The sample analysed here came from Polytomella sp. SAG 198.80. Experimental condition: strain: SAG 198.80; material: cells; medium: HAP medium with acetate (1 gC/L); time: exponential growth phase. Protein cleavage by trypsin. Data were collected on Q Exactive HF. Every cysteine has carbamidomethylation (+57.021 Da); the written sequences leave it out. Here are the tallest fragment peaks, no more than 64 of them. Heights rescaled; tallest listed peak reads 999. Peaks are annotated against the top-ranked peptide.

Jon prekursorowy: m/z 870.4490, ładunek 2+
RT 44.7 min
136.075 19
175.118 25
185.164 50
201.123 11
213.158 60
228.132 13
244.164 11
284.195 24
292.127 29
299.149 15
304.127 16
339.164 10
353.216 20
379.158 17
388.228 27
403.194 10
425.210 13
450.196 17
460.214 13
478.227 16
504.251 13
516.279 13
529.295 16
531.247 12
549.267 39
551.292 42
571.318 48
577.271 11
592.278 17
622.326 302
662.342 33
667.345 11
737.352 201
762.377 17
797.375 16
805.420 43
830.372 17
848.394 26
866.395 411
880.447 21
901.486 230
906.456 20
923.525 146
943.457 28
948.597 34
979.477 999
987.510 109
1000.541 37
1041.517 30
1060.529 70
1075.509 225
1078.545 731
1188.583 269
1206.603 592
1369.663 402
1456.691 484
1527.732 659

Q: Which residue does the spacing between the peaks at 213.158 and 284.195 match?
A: The spacing comes out at 71.037. That corresponds to alanine (A), residue mass 71.037.

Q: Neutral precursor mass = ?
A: 1738.883 Da; that is (m/z − 1.00728) times 2.

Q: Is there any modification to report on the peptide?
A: Modifications to report: none.

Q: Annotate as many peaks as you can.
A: 979.477: y9, 1078.545: y10, 1527.732: y14, 1206.603: y11, 1456.691: y13, 866.395: y8, 1369.663: y12, 622.326: y6, 1188.583: y11-H2O, 737.352: y7, 1060.529: y10-H2O, 213.158: b2, 185.164: a2, 551.292: y5, 662.342: b6, 292.127: YQ internal, 388.228: y4, 175.118: y1, 284.195: b3, 353.216: b4-H2O, 136.075: Imm-Y, 450.196: ASYQ internal, 379.158: SYQ internal, 478.227: SYQV internal, 228.132: QV internal, 516.279: b5-H2O

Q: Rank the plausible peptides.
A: VIASYQVLEDAYAAAR (high)